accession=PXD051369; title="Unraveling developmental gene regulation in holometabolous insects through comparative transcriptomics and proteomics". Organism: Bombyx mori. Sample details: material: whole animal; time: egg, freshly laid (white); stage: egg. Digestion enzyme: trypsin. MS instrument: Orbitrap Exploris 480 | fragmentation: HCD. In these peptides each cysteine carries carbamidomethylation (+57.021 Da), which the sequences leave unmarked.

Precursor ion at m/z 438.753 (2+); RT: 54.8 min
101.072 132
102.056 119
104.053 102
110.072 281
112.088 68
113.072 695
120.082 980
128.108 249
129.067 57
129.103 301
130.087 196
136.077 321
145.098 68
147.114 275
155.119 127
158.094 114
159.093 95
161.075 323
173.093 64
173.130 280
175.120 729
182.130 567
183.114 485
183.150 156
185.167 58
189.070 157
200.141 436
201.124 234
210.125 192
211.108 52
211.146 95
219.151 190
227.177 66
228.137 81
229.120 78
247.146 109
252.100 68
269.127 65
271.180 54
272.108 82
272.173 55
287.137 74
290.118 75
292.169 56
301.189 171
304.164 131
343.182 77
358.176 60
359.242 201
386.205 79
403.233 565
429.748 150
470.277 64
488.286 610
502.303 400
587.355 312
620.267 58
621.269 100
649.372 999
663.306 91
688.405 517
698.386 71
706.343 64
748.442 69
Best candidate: QVFVVER - 0.99
Modified residues: none | Backbone bonds with an ion: 6 of 6 | Organism: Bombyx mori
Marked peaks:
101.072 132 a1
102.056 119 Imm-E
104.053 102 none
110.072 281 none
112.088 68 Imm-R-NH3
113.072 695 none
120.082 980 Imm-F
128.108 249 none
129.067 57 none
129.103 301 none
130.087 196 none
136.077 321 none
145.098 68 none
147.114 275 none
155.119 127 none
158.094 114 y1-NH3
159.093 95 none
161.075 323 none
173.093 64 none
173.130 280 none
175.120 729 y1
182.130 567 none
183.114 485 none
183.150 156 none
185.167 58 none
189.070 157 none
200.141 436 a2
201.124 234 none
210.125 192 b2-H2O
211.108 52 b2-NH3
211.146 95 none
219.151 190 none
227.177 66 none
228.137 81 b2
229.120 78 none
247.146 109 none
252.100 68 none
269.127 65 none
271.180 54 none
272.108 82 none
272.173 55 none
287.137 74 y2-NH3
290.118 75 none
292.169 56 none
301.189 171 none
304.164 131 y2
343.182 77 none
358.176 60 b3-NH3
359.242 201 none
386.205 79 y3-NH3
403.233 565 y3
429.748 150 precursor-H2O 2+
470.277 64 none
488.286 610 none
502.303 400 y4
587.355 312 none
620.267 58 none
621.269 100 none
649.372 999 y5
663.306 91 none
688.405 517 none
698.386 71 none
706.343 64 none
748.442 69 y6